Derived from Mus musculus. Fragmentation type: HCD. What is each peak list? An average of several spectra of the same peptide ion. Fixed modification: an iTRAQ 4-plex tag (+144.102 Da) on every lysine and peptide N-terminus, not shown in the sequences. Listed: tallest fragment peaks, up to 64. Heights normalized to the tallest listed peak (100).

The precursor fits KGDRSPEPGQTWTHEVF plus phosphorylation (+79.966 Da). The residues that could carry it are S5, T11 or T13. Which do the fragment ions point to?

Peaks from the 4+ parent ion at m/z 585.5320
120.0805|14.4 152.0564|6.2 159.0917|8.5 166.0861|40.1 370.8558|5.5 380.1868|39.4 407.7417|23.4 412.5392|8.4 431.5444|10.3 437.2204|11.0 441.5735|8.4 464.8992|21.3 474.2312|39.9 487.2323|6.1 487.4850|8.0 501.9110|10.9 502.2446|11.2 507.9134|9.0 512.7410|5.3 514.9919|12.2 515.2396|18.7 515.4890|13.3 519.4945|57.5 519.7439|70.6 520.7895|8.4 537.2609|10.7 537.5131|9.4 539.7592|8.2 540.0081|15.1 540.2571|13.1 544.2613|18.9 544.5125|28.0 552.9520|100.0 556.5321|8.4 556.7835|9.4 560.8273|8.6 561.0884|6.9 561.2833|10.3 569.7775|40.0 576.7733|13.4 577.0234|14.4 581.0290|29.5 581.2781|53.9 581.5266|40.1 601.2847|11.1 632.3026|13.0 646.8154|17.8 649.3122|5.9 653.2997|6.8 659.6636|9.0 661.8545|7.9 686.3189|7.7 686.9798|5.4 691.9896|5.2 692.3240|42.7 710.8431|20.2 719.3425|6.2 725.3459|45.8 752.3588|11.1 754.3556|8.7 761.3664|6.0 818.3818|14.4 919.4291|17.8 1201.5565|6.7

The position is S5, as in KGDRS[Phospho]PEPGQTWTHEVF. S5 fits b7^3+ at 380.1868, b10^3+ at 474.2312 and b7^2+ at 569.7775; the alternative, T11, fails to. b7^3+ at 380.1868, b10^3+ at 474.2312 and b7^2+ at 569.7775: consistent with S5, not with T13.

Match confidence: near certain
Peak identities: 581.2781: parent-17^4+; 725.3459: b16^3+; 692.3240: b15^3+; 166.0861: y1; 581.5266: parent-17^4+ isotope; 569.7775: b7^2+; 474.2312: b10^3+; 380.1868: b7^3+; 581.0290: parent-18^4+; 407.7417: b5-98^2+; 710.8431: b10^2+; 515.2396: y8-18^2+; 646.8154: b9^2+; 919.4291: y7; 818.3818: y6; 120.0805: immonium F; 632.3026: y5; 752.3588: b11-18^2+; 601.2847: y10^2+; 431.5444: b9^3+; 507.9134: b11^3+; 159.0917: immonium W; 520.7895: b7-98^2+; 412.5392: b8^3+; 661.8545: b10-98^2+; 1201.5565: y10; 761.3664: b11^2+; 649.3122: b14^3+